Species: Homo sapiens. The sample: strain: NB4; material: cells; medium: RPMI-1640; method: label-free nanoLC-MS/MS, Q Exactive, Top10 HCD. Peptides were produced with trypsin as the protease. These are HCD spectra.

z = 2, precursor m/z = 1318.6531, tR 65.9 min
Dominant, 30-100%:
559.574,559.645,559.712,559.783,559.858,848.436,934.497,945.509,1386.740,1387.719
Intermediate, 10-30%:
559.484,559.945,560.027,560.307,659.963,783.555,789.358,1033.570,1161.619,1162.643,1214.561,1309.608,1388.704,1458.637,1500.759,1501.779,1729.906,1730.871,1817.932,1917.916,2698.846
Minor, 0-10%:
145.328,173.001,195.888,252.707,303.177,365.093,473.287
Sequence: SSSLSAANTSQTNPQGAVSSTVSGLQR via the M+1 peak
Confidence: 80%
Neutral mass: 2635.292 Da (M+1 peak)
Explained peaks:
| m/z | ion |
|---|---|
| 1386.740 | y14 |
| 934.497 | y9 |
| 1161.619 | y12 |
| 1500.759 | y15 |
| 1033.570 | y10 |
| 560.307 | y5 |
| 1729.906 | y17 |
| 473.287 | y4 |
| 303.177 | y2 |